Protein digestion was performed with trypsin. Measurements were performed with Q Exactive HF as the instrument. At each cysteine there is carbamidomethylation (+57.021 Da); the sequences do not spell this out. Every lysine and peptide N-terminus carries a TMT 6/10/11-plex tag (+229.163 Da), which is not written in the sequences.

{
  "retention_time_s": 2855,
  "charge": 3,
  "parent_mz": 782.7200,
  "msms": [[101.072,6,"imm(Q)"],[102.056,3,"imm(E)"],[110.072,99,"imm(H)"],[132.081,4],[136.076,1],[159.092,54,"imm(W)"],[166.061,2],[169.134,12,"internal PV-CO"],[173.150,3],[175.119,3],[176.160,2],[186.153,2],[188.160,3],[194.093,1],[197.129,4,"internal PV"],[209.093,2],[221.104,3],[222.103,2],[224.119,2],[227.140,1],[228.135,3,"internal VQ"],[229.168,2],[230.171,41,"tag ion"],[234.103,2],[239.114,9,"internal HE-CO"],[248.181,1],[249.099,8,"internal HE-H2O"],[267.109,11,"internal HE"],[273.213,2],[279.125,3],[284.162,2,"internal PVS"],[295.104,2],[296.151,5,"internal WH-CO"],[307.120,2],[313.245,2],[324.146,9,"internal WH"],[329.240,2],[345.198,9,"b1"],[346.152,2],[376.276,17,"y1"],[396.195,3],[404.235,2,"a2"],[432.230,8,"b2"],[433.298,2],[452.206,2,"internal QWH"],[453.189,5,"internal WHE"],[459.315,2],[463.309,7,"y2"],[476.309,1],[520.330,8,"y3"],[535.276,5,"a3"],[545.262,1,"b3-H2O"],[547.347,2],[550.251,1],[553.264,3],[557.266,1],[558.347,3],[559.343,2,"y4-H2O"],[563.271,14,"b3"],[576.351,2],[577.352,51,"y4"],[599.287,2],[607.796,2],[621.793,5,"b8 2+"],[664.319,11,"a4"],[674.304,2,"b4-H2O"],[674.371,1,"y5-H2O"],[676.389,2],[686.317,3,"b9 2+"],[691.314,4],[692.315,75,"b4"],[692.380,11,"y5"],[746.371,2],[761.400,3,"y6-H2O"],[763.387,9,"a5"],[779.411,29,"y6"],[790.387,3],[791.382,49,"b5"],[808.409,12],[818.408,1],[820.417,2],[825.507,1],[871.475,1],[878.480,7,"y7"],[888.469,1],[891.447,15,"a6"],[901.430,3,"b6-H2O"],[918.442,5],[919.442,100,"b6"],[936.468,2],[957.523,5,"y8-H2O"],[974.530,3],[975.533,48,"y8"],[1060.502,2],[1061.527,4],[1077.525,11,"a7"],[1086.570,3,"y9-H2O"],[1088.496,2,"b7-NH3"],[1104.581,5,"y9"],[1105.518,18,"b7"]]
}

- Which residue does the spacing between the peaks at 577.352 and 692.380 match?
  The gap equals 115.028 and corresponds to aspartate (D), which has a residue mass of 115.027.

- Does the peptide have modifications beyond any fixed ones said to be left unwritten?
  No, there is none to report.

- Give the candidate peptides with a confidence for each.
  {"DSMEVQWHEPVSDGGSK": "99%"}

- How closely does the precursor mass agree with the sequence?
  Compared with the calculated m/z (782.7194), the error amounts to +0.8 ppm.